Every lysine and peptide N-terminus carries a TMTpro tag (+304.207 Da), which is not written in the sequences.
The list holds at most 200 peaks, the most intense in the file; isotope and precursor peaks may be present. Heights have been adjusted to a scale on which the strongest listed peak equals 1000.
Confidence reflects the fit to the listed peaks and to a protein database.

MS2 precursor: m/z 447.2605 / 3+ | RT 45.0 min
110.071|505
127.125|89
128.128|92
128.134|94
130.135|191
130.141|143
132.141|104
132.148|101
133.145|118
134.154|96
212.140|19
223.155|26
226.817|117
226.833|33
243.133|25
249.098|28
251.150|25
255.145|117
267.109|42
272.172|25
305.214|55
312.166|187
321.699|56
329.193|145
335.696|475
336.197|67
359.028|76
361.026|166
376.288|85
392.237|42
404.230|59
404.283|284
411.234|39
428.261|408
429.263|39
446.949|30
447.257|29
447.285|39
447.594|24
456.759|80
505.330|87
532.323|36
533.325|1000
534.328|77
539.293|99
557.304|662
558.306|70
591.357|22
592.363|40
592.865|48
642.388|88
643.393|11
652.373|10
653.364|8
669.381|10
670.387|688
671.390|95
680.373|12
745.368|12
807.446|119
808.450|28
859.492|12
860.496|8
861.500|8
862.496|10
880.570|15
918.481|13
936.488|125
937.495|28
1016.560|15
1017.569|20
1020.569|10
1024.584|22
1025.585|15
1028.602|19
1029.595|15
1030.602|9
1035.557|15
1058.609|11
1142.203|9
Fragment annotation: 533.33 b2, 670.39 b3, 557.30 y5, 110.07 imm H, 335.70 b3^2, 428.26 y4, 404.28 b1, 130.14 reporter ion, 312.17 y3-17, 329.19 y3, 130.14 reporter ion, 936.49 y8, 807.45 y7, 133.15 reporter ion, 255.15 y2-17, 132.14 reporter ion, 132.15 reporter ion, 539.29 y5-18, 134.15 reporter ion, 671.39 b3 iso1, 128.13 reporter ion, 128.13 reporter ion, 127.13 reporter ion, 642.39 a3, 505.33 a2, 376.29 a1, 456.76 b5^2, 534.33 b2 iso1, 558.31 y5 iso1, 336.20 b3^2 iso1, 404.23 y7^2, 305.21 intact tag, 267.11 int EH, 392.24 b4^2, 411.23 y4-17, 429.26 y4 iso1, 447.26 parent^3, 808.45 y7 iso1, 249.10 int EH-18, 937.50 y8 iso1, 223.16 int HI-28, 272.17 y2, 243.13 int IE, 251.15 int HI, 447.59 parent^3 iso1, 918.48 y8-18, 643.39 a3 iso1, 652.37 b3-18, 653.36 y6-17
Suggested sequence: VEHIEVGPR
Assignment confidence: very strong, 99%
Runners-up: none found
Mods: only the fixed ones
Molecular formula: C53[13C]7H99N15[15N]2O17
Calculated monoisotopic mass: 1338.7580 Da
Error: +1.2 ppm
Matched intensity: 88%
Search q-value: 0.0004
Organism: Bdellovibrio bacteriovorus
Observed mass: 1338.760 Da
Stretches of unproven order: P8-R9

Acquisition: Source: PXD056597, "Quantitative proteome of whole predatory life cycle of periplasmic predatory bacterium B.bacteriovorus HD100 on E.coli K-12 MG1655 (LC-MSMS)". Sample: Bdellovibrio bacteriovorus HD100. Recorded for this sample: strain: HD100 and K-12 MG1655; material: cell pellet; genotype: wild type; medium: Ca/HEPES buffer. The digesting enzyme was trypsin. Acquisition instrument: Orbitrap Fusion Lumos.